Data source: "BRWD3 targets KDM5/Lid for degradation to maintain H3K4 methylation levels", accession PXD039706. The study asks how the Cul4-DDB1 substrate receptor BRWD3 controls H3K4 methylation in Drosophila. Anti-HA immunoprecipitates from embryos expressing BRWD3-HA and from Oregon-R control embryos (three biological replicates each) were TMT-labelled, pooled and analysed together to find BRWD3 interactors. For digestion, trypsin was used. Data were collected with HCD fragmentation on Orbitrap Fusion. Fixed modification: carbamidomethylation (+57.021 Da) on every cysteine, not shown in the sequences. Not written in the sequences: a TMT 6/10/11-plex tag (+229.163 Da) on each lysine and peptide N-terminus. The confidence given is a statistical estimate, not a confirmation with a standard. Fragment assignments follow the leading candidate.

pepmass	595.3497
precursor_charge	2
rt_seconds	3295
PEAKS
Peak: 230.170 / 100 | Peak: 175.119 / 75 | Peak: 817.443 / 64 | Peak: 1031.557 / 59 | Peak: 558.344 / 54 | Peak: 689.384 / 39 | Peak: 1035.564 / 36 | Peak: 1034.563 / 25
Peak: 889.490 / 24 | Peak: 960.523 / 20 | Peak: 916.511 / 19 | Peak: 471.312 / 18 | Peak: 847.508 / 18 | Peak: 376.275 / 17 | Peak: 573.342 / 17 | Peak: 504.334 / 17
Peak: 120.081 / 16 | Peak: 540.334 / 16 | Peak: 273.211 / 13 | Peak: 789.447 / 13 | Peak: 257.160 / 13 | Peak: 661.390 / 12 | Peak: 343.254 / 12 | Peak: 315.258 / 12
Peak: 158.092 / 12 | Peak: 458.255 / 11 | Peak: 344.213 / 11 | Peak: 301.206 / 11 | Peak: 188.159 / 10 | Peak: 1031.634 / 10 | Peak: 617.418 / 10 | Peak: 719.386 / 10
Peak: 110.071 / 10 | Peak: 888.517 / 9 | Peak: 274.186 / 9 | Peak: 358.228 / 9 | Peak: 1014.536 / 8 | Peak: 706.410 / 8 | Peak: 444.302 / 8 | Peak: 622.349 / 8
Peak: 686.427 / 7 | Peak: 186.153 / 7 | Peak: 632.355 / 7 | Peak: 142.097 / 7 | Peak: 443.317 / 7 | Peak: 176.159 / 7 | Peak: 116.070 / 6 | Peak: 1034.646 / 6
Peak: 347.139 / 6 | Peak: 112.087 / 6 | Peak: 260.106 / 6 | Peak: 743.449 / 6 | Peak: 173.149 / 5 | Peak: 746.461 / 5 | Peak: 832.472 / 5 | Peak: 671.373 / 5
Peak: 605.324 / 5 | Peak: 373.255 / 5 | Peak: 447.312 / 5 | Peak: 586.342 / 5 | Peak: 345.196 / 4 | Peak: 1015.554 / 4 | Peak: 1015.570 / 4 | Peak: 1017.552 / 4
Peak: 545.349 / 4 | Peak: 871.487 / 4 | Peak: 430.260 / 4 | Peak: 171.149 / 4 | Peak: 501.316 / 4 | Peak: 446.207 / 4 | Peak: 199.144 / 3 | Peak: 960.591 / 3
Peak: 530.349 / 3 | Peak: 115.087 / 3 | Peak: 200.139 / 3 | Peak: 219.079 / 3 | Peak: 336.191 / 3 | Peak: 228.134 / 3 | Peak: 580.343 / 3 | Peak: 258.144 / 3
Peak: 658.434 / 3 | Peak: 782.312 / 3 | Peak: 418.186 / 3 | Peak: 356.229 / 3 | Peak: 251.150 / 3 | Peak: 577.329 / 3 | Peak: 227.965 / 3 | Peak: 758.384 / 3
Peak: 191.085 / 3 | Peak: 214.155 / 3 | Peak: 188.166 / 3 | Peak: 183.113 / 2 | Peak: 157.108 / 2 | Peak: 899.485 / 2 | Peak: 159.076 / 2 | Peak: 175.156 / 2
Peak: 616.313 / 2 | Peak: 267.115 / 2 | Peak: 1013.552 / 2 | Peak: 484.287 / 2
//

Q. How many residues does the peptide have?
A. Number of residues: 9.

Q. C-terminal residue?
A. Arginine [R].

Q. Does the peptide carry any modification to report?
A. No, there is none to report.

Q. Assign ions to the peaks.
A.
ion	m/z
y1	175.119
y2	274.186
y3	373.255
y4	501.316
y5	632.355
y6	719.386
y7	832.472
y8	889.490
b1	301.206
b2	358.228
b3	471.312
b4	558.344
b5	689.384
b6	817.443
b7	916.511
b8	1015.570
y1-H2O	157.108
y1-NH3	158.092
y2-NH3	257.160
y3-NH3	356.229
y4-NH3	484.287
y8-H2O	871.487
b4-H2O	540.334
b5-H2O	671.373
b7-NH3	899.485
a1	273.211
a3	443.317
a4	530.349
a5	661.390
a6	789.447
a7	888.517
prec-H2O(2+)	586.342
GLS internal	258.144
SMQ internal	347.139
SMQV internal	446.207
R-NH3 immonium	112.087
tag ion	230.170

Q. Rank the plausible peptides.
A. AGLSMQVVR - 0.99

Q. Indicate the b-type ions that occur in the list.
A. b1, b2, b3, b4, b5, b6, b7 and b8.

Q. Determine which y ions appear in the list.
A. y1, y2, y3, y4, y5, y6, y7 and y8.

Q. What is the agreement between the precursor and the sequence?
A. A theoretical m/z of 595.3499 puts the error at -0.3 ppm.